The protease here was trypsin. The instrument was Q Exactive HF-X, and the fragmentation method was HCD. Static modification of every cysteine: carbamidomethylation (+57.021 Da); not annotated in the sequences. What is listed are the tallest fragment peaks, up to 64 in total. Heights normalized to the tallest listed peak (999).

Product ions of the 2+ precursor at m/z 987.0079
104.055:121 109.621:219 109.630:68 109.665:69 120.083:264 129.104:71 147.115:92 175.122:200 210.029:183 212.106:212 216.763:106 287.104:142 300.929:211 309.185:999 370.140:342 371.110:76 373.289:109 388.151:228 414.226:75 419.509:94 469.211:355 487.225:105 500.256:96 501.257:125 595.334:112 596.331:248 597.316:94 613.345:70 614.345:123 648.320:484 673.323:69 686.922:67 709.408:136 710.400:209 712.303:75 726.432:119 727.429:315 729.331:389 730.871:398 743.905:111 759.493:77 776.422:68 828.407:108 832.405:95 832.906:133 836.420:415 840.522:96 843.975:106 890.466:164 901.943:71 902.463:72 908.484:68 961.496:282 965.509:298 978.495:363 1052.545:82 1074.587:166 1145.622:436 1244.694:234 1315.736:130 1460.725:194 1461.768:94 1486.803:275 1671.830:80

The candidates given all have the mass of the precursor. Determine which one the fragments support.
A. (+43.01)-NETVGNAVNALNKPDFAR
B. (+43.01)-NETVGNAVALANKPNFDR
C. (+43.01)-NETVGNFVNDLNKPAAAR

B, which is (+43.01)-NETVGNAVALANKPNFDR. Matched b and y ion counts: 10 for A, 13 for B and 8 for C.

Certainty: strong, 85%
Peaks accounted for:
mz,ion
648.32,y5
1145.62,y10
729.33,b7
978.50,parent-17^2
469.21,b4-18
370.14,b3-18
961.50,y8
1486.80,y14
120.08,imm F
1244.69,y11
388.15,b3
175.12,y1
1074.59,y9
890.47,y7
287.10,b2
1315.74,y12
743.91,y14^2
828.41,b8
487.23,b4
712.30,b7-17
776.42,y6
908.48,y17^2